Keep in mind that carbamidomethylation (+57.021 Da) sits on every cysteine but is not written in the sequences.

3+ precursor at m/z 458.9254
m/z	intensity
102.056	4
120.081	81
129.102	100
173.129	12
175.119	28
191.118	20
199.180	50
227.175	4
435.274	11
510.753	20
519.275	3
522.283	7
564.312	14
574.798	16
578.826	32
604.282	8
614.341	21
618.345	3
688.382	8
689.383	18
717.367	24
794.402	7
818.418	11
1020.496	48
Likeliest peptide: ILKPETEEFIR
Conf.: 0.75
Competing matches: LLKPETEEFIR 0.25
Annotated peaks for the first candidate: y1 (175.119), y3 (435.274), y4 (564.312), y6 (794.402), y8 (1020.496), y8^2 (510.753), y9^2 (574.798), b2 (227.175), a2 (199.180), imm(E) (102.056), imm(F) (120.081)

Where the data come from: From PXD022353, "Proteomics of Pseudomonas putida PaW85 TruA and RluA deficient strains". The sample analysed here came from Pseudomonas putida KT2440. The sample: strain: PaW85 (KT2440 isogenic); material: whole cells; genotype: rluA deletion; medium: M9 glucose + casamino acids; time: mid-log phase. Digestion of the proteins employed trypsin. The data come from LTQ Orbitrap XL.